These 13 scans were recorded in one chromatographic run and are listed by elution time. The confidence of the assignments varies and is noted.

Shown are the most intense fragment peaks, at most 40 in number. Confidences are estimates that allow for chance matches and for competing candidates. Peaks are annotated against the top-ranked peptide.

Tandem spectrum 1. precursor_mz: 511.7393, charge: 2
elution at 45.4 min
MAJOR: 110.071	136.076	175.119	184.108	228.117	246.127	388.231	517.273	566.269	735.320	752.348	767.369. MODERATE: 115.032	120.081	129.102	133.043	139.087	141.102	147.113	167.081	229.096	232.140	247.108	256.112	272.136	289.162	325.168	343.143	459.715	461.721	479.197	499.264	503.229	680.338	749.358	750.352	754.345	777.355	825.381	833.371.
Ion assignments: no ion series assigned
Candidates: unidentified

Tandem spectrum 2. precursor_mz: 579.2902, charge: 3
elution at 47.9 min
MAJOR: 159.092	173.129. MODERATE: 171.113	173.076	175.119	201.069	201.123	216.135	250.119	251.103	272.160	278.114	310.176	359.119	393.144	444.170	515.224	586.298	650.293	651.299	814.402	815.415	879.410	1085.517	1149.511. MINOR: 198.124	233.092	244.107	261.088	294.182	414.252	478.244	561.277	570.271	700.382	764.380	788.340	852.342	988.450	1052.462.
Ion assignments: 852.34 = y_7, 1052.46 = y_9, 1149.51 = y_10, 201.12 = b_2, 272.16 = b_3, 788.34 = y_7-CH4SO, 1085.52 = y_10-CH4SO, 815.42 = y_15-H2O++, 173.13 = a_2, 444.17 = int. VNDD
Candidates:
1. SLAVSKPTVNDDDM(+15.99)VK picked at isotope +1 75%
2. something unlisted 25%

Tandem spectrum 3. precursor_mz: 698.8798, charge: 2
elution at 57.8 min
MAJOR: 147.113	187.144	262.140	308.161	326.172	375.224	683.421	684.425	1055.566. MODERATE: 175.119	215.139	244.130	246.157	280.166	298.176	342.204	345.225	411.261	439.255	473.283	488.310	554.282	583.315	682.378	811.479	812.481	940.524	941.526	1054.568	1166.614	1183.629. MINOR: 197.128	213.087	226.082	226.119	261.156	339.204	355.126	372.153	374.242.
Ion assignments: 175.12 = y_1, 246.16 = y_2, 345.23 = y_3, 473.28 = y_4, 683.42 = y_6, 811.48 = y_7, 940.52 = y_8, 1054.57 = y_9, 215.14 = b_2, 197.13 = b_2-H2O, 326.17 = b_3-NH3, 187.14 = a_2, 339.20 = int. QPL, 372.15 = int. QNE
Candidates:
1. TLQNEQPLQVAR 99%
Backbone bonds with an ion: 9 of 11

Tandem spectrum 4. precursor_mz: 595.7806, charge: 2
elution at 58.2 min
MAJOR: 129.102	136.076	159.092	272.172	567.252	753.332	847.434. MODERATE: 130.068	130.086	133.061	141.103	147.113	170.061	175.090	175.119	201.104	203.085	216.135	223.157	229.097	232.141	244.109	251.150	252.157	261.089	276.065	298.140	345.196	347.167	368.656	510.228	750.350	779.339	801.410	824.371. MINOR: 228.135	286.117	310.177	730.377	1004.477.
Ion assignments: 175.12 = y_1, 272.17 = y_2, 730.38 = y_6, 801.41 = y_7, 276.07 = b_2
Candidates:
1. DC(+57.02)IALETDPR picked at isotope +1 99%
Backbone bonds with an ion: 5 of 9

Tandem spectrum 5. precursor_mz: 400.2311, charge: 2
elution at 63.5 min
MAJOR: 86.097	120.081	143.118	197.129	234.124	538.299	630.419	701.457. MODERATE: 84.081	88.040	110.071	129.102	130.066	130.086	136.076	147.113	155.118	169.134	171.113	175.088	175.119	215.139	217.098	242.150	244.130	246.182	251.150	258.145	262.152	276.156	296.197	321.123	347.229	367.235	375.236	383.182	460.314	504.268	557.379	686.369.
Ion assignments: 147.11 = y_1, 276.16 = y_2, 504.27 = y_4, 197.13 = b_2, 296.20 = b_3, 129.10 = y_1-H2O, 130.09 = y_1-NH3, 258.15 = y_2-H2O, 169.13 = a_2, 84.08 = imm(K-NH3), 86.10 = imm(L/I), 88.04 = imm(D)
Candidates:
1. (+26.02)-IGVLDEK 70%
2. something unlisted 30%

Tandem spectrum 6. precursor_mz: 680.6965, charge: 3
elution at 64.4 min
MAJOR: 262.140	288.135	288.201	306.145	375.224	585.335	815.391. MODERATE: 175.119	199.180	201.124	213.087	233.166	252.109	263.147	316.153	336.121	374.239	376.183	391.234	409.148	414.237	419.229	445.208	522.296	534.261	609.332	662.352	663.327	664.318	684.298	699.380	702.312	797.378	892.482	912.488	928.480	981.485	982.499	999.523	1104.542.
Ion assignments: 374.24 = y_4, 585.34 = y_6, 699.38 = y_7, 912.49 = y_9, 999.52 = y_10, 702.31 = b_6, 815.39 = b_7, 928.48 = b_8, 982.50 = y_10-NH3, 684.30 = b_6-H2O, 797.38 = b_7-H2O, 662.35 = b_12-H2O++, 316.15 = int. SDI, 414.24 = int. ISNV, 445.21 = int. GK(+57.02)SD
Candidates:
1. EQGK(+57.02)SDIIISNVNPNAGVK 20%
2. (+57.02)-EQGKSDIIISNVNPNAGVK 15%
3. something unlisted 65%
Too few site-determining ions to place the modification firmly.

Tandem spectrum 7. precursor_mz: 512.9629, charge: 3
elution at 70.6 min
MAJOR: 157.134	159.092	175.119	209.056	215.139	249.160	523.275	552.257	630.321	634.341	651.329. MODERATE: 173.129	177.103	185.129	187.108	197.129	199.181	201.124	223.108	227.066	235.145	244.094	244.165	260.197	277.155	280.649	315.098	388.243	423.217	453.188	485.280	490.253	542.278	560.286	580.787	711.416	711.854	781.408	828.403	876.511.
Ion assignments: 260.20 = y_2, 876.51 = y_8, 185.13 = b_2, 157.13 = a_2
Candidates:
1. ALGTFGLASHAHIIK picked at isotope +1 20%
2. GDGAAALRARLPAAAR 10%
3. something unlisted 70%
More than one peptide fits the precursor and some of the fragments.

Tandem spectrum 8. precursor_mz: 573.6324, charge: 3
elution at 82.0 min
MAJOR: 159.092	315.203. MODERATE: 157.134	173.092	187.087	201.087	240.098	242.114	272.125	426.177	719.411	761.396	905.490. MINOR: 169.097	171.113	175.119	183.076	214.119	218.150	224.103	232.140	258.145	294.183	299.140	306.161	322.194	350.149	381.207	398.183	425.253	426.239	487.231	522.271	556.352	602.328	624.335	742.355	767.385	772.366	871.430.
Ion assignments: no ion series assigned
Candidates: no reliable match

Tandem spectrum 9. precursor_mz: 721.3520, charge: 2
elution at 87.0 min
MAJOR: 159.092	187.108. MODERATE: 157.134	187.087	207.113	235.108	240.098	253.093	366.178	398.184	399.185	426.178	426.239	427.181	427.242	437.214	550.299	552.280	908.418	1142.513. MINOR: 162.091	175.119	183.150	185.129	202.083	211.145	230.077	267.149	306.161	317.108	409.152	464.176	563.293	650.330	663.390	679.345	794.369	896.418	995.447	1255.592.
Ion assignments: 187.11 = y_2, 552.28 = y_5, 235.11 = b_2, 464.18 = b_4, 1142.51 = b_10, 1255.59 = b_11, 207.11 = a_2, 317.11 = int. SND, 366.18 = int. LHD, 437.21 = int. ALHD
Candidates:
1. FSNDEIALHDLPA 85%
2. something unlisted 15%
Backbone bonds with an ion: 5 of 12

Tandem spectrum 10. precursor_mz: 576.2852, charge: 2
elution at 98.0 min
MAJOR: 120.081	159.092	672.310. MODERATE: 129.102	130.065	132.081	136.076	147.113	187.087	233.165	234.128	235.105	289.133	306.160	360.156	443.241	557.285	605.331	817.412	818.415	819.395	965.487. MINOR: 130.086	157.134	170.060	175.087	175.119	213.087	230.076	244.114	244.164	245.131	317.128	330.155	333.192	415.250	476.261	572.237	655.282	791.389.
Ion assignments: 147.11 = y_1, 605.33 = y_5, 817.41 = y_7, 129.10 = y_1-H2O, 130.09 = y_1-NH3, 306.16 = a_2, 213.09 = int. PD, 245.13 = int. FP, 360.16 = int. FPD, 572.24 = int. PDPDF, 120.08 = imm(F), 159.09 = imm(W), 818.42 = y_7 isotope
Candidates:
1. WFPDPDFVK picked at isotope +1 75%
2. something unlisted 25%

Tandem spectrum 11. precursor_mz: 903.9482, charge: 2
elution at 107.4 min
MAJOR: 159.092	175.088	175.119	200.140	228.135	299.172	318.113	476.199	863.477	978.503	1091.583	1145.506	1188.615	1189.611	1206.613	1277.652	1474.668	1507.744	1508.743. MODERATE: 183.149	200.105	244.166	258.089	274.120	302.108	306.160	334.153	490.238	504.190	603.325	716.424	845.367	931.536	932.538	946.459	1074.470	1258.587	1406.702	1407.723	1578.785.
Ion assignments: 175.12 = y_1, 490.24 = y_4, 603.33 = y_5, 863.48 = y_7, 978.50 = y_8, 1091.58 = y_9, 1206.61 = y_10, 1277.65 = y_11, 1406.70 = y_12, 1507.74 = y_13, 1578.79 = y_14, 228.14 = b_2, 299.17 = b_3, 1188.62 = y_10-H2O, 200.14 = a_2, 1189.61 = y_10-H2O isotope, 1508.74 = y_13 isotope
Candidates:
1. NLATEADIDFLLNNSR picked at isotope +1 90%
Backbone bonds with an ion: 11 of 15

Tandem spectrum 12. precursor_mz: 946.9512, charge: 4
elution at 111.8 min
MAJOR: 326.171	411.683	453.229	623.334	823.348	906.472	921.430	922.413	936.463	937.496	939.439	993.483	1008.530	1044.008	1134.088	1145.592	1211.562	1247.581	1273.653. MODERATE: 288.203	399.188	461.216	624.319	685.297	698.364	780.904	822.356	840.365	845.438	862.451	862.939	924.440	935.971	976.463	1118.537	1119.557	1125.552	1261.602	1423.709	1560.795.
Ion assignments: 453.23 = y_3, 623.33 = y_5, 937.50 = y_8, 1008.53 = y_9, 1145.59 = y_10, 1273.65 = y_11, 1560.80 = y_14, 780.90 = y_14++, 935.97 = y_16++, 624.32 = y_16+++, 993.48 = y_17++, 1044.01 = y_18++, 1211.56 = y_21++, 840.37 = b_7, 939.44 = b_8, 685.30 = b_6-H2O, 822.36 = b_7-H2O, 823.35 = b_7-NH3, 411.68 = b_7-H2O++, 921.43 = b_8-H2O, 922.41 = b_8-NH3, 461.22 = b_8-H2O++, 1118.54 = b_10-NH3, 1247.58 = b_11-NH3, 326.17 = int. PVE
Candidates:
1. QTN(+0.98)VQMHVPVEVGDYTDFYSSLQHATNVGIMFR 80%
2. QTNVQ(+0.98)MHVPVEVGDYTDFYSSLQHATNVGIMFR 10%
Too few site-determining ions to place the modification firmly.

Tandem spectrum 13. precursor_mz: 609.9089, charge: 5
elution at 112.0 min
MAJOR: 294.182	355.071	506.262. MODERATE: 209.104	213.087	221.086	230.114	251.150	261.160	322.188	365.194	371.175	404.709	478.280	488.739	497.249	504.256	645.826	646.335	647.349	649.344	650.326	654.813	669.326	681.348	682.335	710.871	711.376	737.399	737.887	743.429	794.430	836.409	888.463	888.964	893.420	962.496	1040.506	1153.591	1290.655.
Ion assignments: 294.18 = y_2, 506.26 = y_4, 669.33 = y_5, 1040.51 = y_8, 1153.59 = y_9, 1290.66 = y_10, 645.83 = y_10++, 681.35 = y_11++, 737.89 = y_12++, 794.43 = y_13++, 888.46 = y_15++, 365.19 = b_3, 478.28 = b_4, 650.33 = b_6, 836.41 = b_7, 893.42 = b_8, 488.74 = b_9-H2O++, 654.81 = b_12-H2O++, 209.10 = int. AH, 213.09 = int. PD, 230.11 = int. TQ, 251.15 = int. HL, 322.19 = int. IAH, 888.96 = y_15++ isotope
Candidates:
1. LNHLGDWGTQFGMLIAHLQDKYPDFK picked at isotope +1 98%
Backbone bonds with an ion: 15 of 25

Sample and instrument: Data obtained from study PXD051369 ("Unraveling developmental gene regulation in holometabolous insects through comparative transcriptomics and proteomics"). Taxonomy: Bombyx mori. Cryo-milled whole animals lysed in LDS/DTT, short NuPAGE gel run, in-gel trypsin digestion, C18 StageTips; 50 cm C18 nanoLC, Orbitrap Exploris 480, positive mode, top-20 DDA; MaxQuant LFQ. Sample details: material: whole animal; time: egg, freshly laid (white); stage: egg. The digestion used trypsin. Spectra were recorded on Orbitrap Exploris 480 using HCD fragmentation.